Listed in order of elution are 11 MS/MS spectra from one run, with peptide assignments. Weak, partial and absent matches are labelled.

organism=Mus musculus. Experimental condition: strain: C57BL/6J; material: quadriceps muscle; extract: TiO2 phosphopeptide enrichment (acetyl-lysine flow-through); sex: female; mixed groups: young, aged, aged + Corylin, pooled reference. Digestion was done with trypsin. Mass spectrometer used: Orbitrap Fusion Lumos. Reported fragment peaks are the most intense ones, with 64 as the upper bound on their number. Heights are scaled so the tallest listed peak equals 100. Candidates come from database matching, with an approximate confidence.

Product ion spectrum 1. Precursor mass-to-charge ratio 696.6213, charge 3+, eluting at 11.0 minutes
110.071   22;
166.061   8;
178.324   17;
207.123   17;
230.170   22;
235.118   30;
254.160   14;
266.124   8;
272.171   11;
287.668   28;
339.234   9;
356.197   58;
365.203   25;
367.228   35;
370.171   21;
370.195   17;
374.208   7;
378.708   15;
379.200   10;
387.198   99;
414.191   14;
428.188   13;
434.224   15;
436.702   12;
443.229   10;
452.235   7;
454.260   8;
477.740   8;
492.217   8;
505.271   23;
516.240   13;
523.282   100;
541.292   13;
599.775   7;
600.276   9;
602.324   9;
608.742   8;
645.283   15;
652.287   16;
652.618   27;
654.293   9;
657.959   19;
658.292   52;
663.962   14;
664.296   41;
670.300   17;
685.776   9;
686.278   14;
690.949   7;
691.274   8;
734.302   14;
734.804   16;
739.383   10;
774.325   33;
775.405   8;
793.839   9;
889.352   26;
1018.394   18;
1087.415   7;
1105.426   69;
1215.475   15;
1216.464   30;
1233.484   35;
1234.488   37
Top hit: [TMT6plex]-HSS[Phospho]PHQSEDEEEPRD
Certainty: 99%
Alternatives: nothing close
Mods: a TMT 6/10/11-plex tag on the N-terminus and phosphorylation on S3
Error: -0.5 ppm
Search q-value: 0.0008
Organism: Mus musculus
Peptide ends: one end was not made by the enzyme
What each peak is: {"387.198": "y3", "516.240": "y4", "645.283": "y5", "774.325": "y6", "889.352": "y7", "1018.394": "y8", "1105.426": "y9", "1233.484": "y10", "685.776": "y11²⁺", "734.302": "y12²⁺", "367.228": "b1", "454.260": "b2", "428.188": "b5²⁺", "492.217": "b6²⁺", "370.171": "y3-NH3", "1087.415": "y9-H2O", "1215.475": "y10-H2O", "1216.464": "y10-NH3", "523.282": "b3-H3PO4", "379.200": "b5-H3PO4²⁺", "443.229": "b6-H3PO4²⁺", "339.234": "a1", "663.962": "precursor-H3PO4³⁺", "690.949": "precursor-NH3³⁺", "207.123": "internal PH-CO", "235.118": "internal PH", "254.160": "internal PR", "266.124": "internal HQ", "110.071": "imm H", "230.170": "whole tag", "686.278": "y11²⁺ isotope", "734.804": "y12²⁺ isotope", "1234.488": "y10 isotope"}

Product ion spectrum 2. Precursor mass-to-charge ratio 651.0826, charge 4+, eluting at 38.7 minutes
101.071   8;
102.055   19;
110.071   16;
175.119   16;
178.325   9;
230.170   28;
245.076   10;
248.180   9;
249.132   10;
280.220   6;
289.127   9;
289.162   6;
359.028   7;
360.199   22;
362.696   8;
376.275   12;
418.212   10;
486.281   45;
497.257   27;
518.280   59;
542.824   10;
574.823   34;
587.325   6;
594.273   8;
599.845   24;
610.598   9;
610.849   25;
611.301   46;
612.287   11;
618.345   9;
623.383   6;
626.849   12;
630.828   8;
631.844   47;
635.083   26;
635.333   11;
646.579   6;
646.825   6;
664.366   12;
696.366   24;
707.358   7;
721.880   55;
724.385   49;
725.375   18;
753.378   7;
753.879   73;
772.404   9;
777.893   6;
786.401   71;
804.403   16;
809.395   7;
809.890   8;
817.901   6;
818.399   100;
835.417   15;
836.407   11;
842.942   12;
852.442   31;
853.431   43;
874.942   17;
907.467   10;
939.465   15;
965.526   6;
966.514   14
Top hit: [TMT6plex]-K[TMT6plex]MEGDLNEMEIQ[Deamidated]LNHANR
Certainty: 75%
Alternatives: [TMT6plex]-K[TMT6plex]MEGDLNEMEIQLNHANR isolated at M+1 - 20%
A deamidated peptide is hard to tell from a heavier isotope of the unmodified one.
What each peak is (top candidate): {"175.119": "y1", "289.162": "y2", "360.199": "y3", "497.257": "y4", "249.132": "y4²⁺", "611.301": "y5", "724.385": "y6", "362.696": "y6²⁺", "853.431": "y7", "966.514": "y8", "939.465": "b12²⁺", "594.273": "y5-NH3", "707.358": "y6-NH3", "836.407": "y7-NH3", "809.890": "b10-NH3²⁺", "646.579": "precursor-H2O⁴⁺", "646.825": "precursor-NH3⁴⁺", "102.055": "imm E", "110.071": "imm H", "230.170": "whole tag"}

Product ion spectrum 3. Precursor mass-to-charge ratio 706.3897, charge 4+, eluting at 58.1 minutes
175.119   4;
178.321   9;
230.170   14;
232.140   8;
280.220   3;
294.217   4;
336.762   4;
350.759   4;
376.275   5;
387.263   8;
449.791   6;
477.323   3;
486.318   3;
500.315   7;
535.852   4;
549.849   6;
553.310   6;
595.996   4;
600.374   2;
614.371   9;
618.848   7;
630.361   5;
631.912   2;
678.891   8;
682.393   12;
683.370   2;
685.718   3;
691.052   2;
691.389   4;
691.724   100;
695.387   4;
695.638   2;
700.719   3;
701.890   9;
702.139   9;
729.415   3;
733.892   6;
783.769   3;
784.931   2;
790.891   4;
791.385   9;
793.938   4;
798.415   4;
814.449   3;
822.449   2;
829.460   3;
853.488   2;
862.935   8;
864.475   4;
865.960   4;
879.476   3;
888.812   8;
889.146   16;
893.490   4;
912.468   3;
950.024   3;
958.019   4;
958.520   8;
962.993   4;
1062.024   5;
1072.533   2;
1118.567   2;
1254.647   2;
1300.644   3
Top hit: [TMT6plex]-K[TMT6plex]LS[Dehydrated]ETVEETEGNSFK[TMT6plex]LEGR
Certainty: 75%
Alternatives: [TMT6plex]-K[TMT6plex]LSE[Dehydrated]TVEETEGNSFK[TMT6plex]LEGR - 15%
The site of the modification is ambiguous.
Organism: Mus musculus
What each peak is (top candidate): {"175.119": "y1", "232.140": "y2", "618.848": "y9²⁺", "683.370": "y10²⁺", "733.892": "y11²⁺", "798.415": "y12²⁺", "862.935": "y13²⁺", "912.468": "y14²⁺", "962.993": "y15²⁺", "1062.024": "y17²⁺", "1118.567": "y18²⁺", "294.217": "b1²⁺", "350.759": "b2²⁺", "449.791": "b4²⁺", "500.315": "b5²⁺", "549.849": "b6²⁺", "614.371": "b7²⁺", "678.891": "b8²⁺", "729.415": "b9²⁺", "793.938": "b10²⁺", "822.449": "b11²⁺", "879.476": "b12²⁺", "783.769": "b15³⁺", "864.475": "b17³⁺", "784.931": "b10-H2O²⁺", "701.890": "precursor-H2O⁴⁺", "702.139": "precursor-NH3⁴⁺", "230.170": "whole tag"}

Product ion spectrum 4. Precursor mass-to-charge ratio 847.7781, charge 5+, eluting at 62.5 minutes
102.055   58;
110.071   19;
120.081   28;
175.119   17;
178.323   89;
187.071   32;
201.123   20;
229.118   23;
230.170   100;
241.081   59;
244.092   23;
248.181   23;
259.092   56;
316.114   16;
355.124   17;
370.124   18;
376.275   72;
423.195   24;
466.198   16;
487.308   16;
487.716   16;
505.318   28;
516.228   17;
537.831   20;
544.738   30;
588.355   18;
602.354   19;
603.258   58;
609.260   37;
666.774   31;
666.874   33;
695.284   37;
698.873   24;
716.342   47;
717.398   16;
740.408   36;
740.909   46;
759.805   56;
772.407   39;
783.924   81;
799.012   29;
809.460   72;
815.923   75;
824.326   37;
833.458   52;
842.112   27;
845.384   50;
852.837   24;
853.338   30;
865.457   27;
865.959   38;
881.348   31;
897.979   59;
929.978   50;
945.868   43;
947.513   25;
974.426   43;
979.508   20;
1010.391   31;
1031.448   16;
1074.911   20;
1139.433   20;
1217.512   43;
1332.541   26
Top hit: [TMT6plex]-SC[Methylthio]HLEEGGEN[Deamidated]GEEGGEEEEVEVSFEEK[TMT6plex]EM[Oxidation]EK[TMT6plex]
Certainty: 99%
Alternatives: nothing close
Mods: a TMT 6/10/11-plex tag on the N-terminus, methylthio (MMTS) blocking on C2, deamidation on N10, a TMT 6/10/11-plex tag on K27, oxidation on M29 and a TMT 6/10/11-plex tag on K31
Error: -2.4 ppm
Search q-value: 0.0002
Organism: Mus musculus
What each peak is: {"376.275": "y1", "505.318": "y2", "698.873": "y7²⁺", "772.407": "y8²⁺", "815.923": "y9²⁺", "865.457": "y10²⁺", "929.978": "y11²⁺", "979.508": "y12²⁺", "466.198": "b2", "603.258": "b3", "716.342": "b4", "845.384": "b5", "423.195": "b5²⁺", "974.426": "b6", "487.716": "b6²⁺", "1031.448": "b7", "516.228": "b7²⁺", "544.738": "b8²⁺", "1217.512": "b9", "609.260": "b9²⁺", "1332.541": "b10", "666.774": "b10²⁺", "695.284": "b11²⁺", "759.805": "b12²⁺", "824.326": "b13²⁺", "852.837": "b14²⁺", "881.348": "b15²⁺", "945.868": "b16²⁺", "1010.391": "b17²⁺", "1074.911": "b18²⁺", "1139.433": "b19²⁺", "487.308": "y2-H2O", "588.355": "y3-CH4SO", "717.398": "y4-CH4SO", "666.874": "y7-CH4SO²⁺", "740.408": "y8-CH4SO²⁺", "783.924": "y9-CH4SO²⁺", "833.458": "y10-CH4SO²⁺", "897.979": "y11-CH4SO²⁺", "947.513": "y12-CH4SO²⁺", "187.071": "internal EG", "201.123": "internal EV-CO", "229.118": "internal EV", "241.081": "internal EE-H2O", "244.092": "internal EGG", "259.092": "internal EE", "316.114": "internal EEG", "102.055": "imm E", "110.071": "imm H", "120.081": "imm F", "230.170": "whole tag", "740.909": "y8-CH4SO²⁺ isotope", "853.338": "b14²⁺ isotope", "865.959": "y10²⁺ isotope"}

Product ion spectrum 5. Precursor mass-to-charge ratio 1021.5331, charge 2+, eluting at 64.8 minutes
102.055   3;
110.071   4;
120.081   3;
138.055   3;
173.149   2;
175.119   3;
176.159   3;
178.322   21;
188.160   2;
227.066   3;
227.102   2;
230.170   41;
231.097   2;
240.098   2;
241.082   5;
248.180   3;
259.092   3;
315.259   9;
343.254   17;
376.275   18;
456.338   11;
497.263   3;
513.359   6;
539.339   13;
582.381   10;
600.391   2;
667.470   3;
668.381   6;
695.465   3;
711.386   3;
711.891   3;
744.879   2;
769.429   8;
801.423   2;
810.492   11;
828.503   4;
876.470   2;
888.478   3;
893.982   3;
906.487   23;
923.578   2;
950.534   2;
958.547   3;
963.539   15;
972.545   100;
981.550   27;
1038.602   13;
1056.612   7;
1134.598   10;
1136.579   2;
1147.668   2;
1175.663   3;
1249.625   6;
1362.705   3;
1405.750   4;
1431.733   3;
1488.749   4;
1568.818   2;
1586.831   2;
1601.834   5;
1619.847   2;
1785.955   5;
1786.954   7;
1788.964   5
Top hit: [TMT6plex]-LLGS[Phospho]IDIDHTQYK[TMT6plex] isolated at M+1
Certainty: 80%
Alternatives: nothing close
What each peak is: {"376.275": "y1", "539.339": "y2", "343.254": "b1", "456.338": "b2", "513.359": "b3", "1136.579": "b8", "888.478": "y5-NH3", "582.381": "b4-H3PO4", "695.465": "b5-H3PO4", "810.492": "b6-H3PO4", "923.578": "b7-H3PO4", "1038.602": "b8-H3PO4", "1175.663": "b9-H3PO4", "315.259": "a1", "110.071": "imm H", "230.170": "whole tag"}

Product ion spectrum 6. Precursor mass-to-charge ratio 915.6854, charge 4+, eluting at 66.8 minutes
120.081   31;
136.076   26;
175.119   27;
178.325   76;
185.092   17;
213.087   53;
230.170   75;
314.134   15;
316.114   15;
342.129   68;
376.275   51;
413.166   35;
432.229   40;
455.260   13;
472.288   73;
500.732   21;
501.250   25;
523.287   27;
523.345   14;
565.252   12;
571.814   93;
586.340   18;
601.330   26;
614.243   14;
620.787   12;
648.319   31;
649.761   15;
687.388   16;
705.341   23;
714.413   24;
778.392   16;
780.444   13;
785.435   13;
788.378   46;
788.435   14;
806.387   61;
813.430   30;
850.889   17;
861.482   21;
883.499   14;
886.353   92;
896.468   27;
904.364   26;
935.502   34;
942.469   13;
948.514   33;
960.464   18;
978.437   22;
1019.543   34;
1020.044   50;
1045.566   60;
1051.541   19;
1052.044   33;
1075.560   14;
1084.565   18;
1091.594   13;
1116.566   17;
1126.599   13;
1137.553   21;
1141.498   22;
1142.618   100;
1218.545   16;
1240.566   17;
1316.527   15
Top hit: [TMT6plex]-SDS[Phospho]FGTPN[Deamidated]EAIEPK[TMT6plex]DNEM[Oxidation]PPSFIEPLSR
Certainty: 85%
Alternatives: nothing close
Mods: a TMT 6/10/11-plex tag on the N-terminus, phosphorylation on S3, deamidation on N8, a TMT 6/10/11-plex tag on K14 and oxidation on M18
Error: -0.8 ppm
What each peak is: {"175.119": "y1", "472.288": "y4", "601.330": "y5", "714.413": "y6", "861.482": "y7", "948.514": "y8", "1045.566": "y9", "523.287": "y9²⁺", "1142.618": "y10", "571.814": "y10²⁺", "1051.541": "y16²⁺", "432.229": "b2", "904.364": "b6", "1316.527": "b10", "455.260": "y4-NH3", "1019.543": "y16-CH4SO²⁺", "501.250": "b3-H3PO4", "648.319": "b4-H3PO4", "705.341": "b5-H3PO4", "806.387": "b6-H3PO4", "886.353": "b6-H2O", "1218.545": "b10-H3PO4", "185.092": "internal PS", "213.087": "internal PN[Deamidated]", "314.134": "internal TPN[Deamidated]", "316.114": "internal N[Deamidated]EA", "342.129": "internal PN[Deamidated]E", "413.166": "internal PN[Deamidated]EA", "813.430": "internal PK[TMT6plex]DNE", "960.464": "internal PK[TMT6plex]DNEM[Oxidation]", "120.081": "imm F", "230.170": "whole tag", "1020.044": "y16-CH4SO²⁺ isotope", "1052.044": "y16²⁺ isotope"}

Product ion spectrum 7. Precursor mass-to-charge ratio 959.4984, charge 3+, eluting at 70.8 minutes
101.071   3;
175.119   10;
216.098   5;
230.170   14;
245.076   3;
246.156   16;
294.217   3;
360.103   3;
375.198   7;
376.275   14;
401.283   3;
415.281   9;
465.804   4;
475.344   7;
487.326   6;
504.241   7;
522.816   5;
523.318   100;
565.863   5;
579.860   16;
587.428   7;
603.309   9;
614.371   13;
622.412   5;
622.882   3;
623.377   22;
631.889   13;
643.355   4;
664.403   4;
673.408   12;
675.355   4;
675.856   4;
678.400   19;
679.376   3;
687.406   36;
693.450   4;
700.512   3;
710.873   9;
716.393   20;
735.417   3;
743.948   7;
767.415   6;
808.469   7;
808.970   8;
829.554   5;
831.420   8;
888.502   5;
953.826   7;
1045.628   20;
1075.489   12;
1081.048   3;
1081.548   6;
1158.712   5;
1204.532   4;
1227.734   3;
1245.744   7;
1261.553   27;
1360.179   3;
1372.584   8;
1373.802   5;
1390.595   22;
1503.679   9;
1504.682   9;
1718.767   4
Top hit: unassigned

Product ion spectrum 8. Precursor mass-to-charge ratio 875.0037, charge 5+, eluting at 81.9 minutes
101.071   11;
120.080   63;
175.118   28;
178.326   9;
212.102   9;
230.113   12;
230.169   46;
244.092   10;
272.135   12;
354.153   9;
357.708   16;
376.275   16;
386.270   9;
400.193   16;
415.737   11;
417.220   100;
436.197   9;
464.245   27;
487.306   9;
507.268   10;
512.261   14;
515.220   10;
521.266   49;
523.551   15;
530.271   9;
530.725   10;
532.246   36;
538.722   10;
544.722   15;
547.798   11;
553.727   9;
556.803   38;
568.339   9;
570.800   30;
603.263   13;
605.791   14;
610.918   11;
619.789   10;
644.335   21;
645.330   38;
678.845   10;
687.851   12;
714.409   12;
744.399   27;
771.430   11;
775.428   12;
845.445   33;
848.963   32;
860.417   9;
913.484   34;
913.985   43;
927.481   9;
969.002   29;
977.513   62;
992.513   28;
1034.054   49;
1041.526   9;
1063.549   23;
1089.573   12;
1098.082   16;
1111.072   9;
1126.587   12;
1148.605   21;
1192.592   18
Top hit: [TMT6plex]-RAGAEGSS[Phospho]NVFSMFDQT[Phospho]QIQEFK[TMT6plex]EAFTVIDQNR isolated at M+2
Certainty: 40%
Alternatives: [TMT6plex]-RAGAEGS[Phospho]SNVFSMFDQT[Phospho]QIQEFK[TMT6plex]EAFTVIDQNR isolated at M+2 - 25%; [TMT6plex]-RAGAEGSS[Phospho]NVFS[Phospho]MFDQTQIQEFK[TMT6plex]EAFTVIDQNR isolated at M+2 - 10%; [TMT6plex]-RAGAEGS[Phospho]SNVFS[Phospho]MFDQTQIQEFK[TMT6plex]EAFTVIDQNR isolated at M+2 - 5%
The site of the modification is ambiguous.
Organism: Mus musculus
What each peak is (top candidate): {"175.118": "y1", "417.220": "y3", "532.246": "y4", "645.330": "y5", "744.399": "y6", "845.445": "y7", "992.513": "y8", "1063.549": "y9", "1192.592": "y10", "775.428": "y11²⁺", "848.963": "y12²⁺", "913.484": "y13²⁺", "977.513": "y14²⁺", "1034.054": "y15²⁺", "1098.082": "y16²⁺", "386.270": "b1", "714.409": "b5", "357.708": "b5²⁺", "771.430": "b6", "619.789": "b10²⁺", "272.135": "y2-NH3", "400.193": "y3-NH3", "515.220": "y4-NH3", "969.002": "y14-NH3²⁺", "1089.573": "y16-NH3²⁺", "568.339": "b4-NH3", "927.481": "b8-H3PO4", "464.245": "b8-H3PO4²⁺", "1041.526": "b9-H3PO4", "521.266": "b9-H3PO4²⁺", "570.800": "b10-H3PO4²⁺", "644.335": "b11-H3PO4²⁺", "687.851": "b12-H3PO4²⁺", "244.092": "internal DQ", "487.306": "internal K[TMT6plex]E", "101.071": "imm Q", "120.080": "imm F", "230.169": "whole tag", "913.985": "y13²⁺ isotope"}

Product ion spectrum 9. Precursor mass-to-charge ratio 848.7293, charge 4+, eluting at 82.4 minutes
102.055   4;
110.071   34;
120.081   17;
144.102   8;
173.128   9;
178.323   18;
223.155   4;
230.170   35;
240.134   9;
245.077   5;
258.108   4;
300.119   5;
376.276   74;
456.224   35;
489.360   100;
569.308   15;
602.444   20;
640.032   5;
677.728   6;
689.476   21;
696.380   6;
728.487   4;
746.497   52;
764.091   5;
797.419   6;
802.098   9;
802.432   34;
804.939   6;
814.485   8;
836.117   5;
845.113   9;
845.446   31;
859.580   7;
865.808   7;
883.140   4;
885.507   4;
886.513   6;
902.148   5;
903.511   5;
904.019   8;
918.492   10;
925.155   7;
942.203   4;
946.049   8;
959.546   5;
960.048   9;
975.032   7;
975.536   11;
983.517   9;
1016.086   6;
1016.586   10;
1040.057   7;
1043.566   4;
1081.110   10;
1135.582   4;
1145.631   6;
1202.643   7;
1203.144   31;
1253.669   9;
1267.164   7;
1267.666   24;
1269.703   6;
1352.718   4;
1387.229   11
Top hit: [TMT6plex]-VFHILDK[Lactyl]DK[TMT6plex]SGFIEEDELGSILK[TMT6plex]
Certainty: 35%
Alternatives: nothing close
What each peak is: {"376.276": "y1", "489.360": "y2", "602.444": "y3", "689.476": "y4", "746.497": "y5", "859.580": "y6", "1269.703": "b8", "959.546": "b12²⁺", "640.032": "b12³⁺", "1016.086": "b13²⁺", "677.728": "b13³⁺", "1202.643": "b16²⁺", "802.098": "b16³⁺", "1267.164": "b17²⁺", "845.113": "b17³⁺", "728.487": "y5-H2O", "1387.229": "b20-NH3²⁺", "245.077": "internal ED", "102.055": "imm E", "110.071": "imm H", "120.081": "imm F", "230.170": "whole tag", "960.048": "b12²⁺ isotope", "1016.586": "b13²⁺ isotope"}

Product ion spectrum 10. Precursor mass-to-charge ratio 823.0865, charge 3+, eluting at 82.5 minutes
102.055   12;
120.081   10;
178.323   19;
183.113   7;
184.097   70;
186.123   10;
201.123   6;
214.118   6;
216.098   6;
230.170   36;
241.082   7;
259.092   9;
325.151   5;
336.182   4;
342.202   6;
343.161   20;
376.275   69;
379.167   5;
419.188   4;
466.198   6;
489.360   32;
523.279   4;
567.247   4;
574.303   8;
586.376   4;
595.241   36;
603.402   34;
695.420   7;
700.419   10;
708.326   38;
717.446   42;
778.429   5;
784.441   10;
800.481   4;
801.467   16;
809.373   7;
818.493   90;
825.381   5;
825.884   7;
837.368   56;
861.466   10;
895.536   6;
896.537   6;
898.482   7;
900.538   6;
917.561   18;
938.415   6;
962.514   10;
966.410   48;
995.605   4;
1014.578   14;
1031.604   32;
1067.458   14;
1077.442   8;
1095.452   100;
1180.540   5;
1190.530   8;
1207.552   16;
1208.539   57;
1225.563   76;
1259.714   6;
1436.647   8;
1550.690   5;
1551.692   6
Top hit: [TMT6plex]-C[Methylthio]SELEEELK[Succinyl]NVTNNLK[TMT6plex]
Certainty: 90%
Alternatives: nothing close
Mods: a TMT 6/10/11-plex tag on the N-terminus, methylthio (MMTS) blocking on C1, succinylation on K9 and a TMT 6/10/11-plex tag on K16
Error: -0.4 ppm
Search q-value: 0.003
Organism: Mus musculus
What each peak is: {"376.275": "y1", "489.360": "y2", "603.402": "y3", "717.446": "y4", "818.493": "y5", "917.561": "y6", "1031.604": "y7", "1259.714": "y8", "379.167": "b1", "466.198": "b2", "595.241": "b3", "708.326": "b4", "837.368": "b5", "966.410": "b6", "1095.452": "b7", "1208.539": "b8", "1436.647": "b9", "1550.690": "b10", "825.381": "b11²⁺", "586.376": "y3-NH3", "700.419": "y4-NH3", "800.481": "y5-H2O", "801.467": "y5-NH3", "900.538": "y6-NH3", "1014.578": "y7-NH3", "1077.442": "b7-H2O", "1190.530": "b8-H2O", "567.247": "a3", "809.373": "a5", "938.415": "a6", "1067.458": "a7", "1180.540": "a8", "183.113": "internal VT-H2O", "186.123": "internal NV-CO", "201.123": "internal VT", "214.118": "internal NV", "216.098": "internal TN", "241.082": "internal EE-H2O", "259.092": "internal EE", "342.202": "internal LK[Succinyl]", "343.161": "internal K[Succinyl]N", "102.055": "imm E", "230.170": "whole tag", "825.884": "b11²⁺ isotope", "1551.692": "b10 isotope"}

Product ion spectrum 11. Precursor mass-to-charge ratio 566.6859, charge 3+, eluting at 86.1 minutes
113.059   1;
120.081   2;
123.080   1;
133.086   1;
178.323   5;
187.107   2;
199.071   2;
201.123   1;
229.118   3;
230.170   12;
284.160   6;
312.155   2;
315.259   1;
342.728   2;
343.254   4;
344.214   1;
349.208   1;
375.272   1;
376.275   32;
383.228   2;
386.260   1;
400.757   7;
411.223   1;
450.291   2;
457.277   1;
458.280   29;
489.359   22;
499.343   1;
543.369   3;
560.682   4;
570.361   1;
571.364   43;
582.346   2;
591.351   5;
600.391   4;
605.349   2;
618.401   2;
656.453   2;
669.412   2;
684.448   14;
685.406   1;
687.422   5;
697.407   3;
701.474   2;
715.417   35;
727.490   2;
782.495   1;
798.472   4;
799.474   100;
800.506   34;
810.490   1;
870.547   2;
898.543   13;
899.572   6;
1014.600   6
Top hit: [TMT6plex]-LDILDVLS[Dehydrated]EIK[TMT6plex]
Certainty: 90%
Alternatives: nothing close
Mods: a TMT 6/10/11-plex tag on the N-terminus, dehydration on S8 and a TMT 6/10/11-plex tag on K11
Error: -1.3 ppm
Organism: Mus musculus
What each peak is: {"376.275": "y1", "489.359": "y2", "618.401": "y3", "687.422": "y4", "344.214": "y4²⁺", "800.506": "y5", "400.757": "y5²⁺", "899.572": "y6", "450.291": "y6²⁺", "1014.600": "y7", "343.254": "b1", "458.280": "b2", "571.364": "b3", "684.448": "b4", "799.474": "b5", "898.543": "b6", "600.391": "y3-H2O", "669.412": "y4-H2O", "782.495": "y5-H2O", "315.259": "a1", "543.369": "a3", "656.453": "a4", "870.547": "a6", "560.682": "precursor-H2O³⁺", "199.071": "internal S[Dehydrated]E", "201.123": "internal DI-CO", "229.118": "internal DI", "312.155": "internal LS[Dehydrated]E", "411.223": "internal VLS[Dehydrated]E", "230.170": "whole tag"}